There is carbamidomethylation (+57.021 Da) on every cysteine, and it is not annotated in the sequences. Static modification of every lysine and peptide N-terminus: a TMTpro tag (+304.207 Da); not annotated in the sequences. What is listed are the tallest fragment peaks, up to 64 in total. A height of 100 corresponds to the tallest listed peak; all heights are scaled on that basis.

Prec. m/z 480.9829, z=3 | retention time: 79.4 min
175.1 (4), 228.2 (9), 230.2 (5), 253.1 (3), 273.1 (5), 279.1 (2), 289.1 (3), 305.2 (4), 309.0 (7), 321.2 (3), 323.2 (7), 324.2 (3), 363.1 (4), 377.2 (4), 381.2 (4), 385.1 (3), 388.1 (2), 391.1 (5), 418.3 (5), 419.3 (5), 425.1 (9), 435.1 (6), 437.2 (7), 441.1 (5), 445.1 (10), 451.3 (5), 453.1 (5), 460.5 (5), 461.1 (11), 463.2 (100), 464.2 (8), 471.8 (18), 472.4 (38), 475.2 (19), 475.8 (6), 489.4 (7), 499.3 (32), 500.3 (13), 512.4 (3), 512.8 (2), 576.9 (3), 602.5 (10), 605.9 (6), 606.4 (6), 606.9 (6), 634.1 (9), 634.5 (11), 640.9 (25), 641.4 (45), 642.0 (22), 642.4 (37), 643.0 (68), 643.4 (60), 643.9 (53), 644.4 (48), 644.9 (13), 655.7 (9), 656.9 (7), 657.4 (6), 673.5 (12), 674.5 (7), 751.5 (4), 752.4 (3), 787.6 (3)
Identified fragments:
y1 175.1
y3 289.1
b1 418.3
b6++ 471.8
parent-H2O+++ 475.2
b2 489.4
y5 499.3
y5 isotope 500.3
b3 602.5
b10++ 634.1
b4 673.5
b4 isotope 674.5
Candidate: IALALRPLGGR, probability 99%
PTMs: only the fixed ones; Monoisotopic mass: 1439.9261 Da; Precursor mass error: +0.5 ppm; Measured neutral mass: 1439.927 Da; Order not shown by the fragments: L5-R6, P7-L8

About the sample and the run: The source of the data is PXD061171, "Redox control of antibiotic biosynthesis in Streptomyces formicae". Source organism: Streptomyces formicae. Recorded for this sample: material: whole-cell biomass; medium: SFM agar; time: 5 days growth. Digestion protease: trypsin. Note that the data were acquired on Orbitrap Eclipse with CID fragmentation. MS2 resolution: low (0.5 m/z tolerance).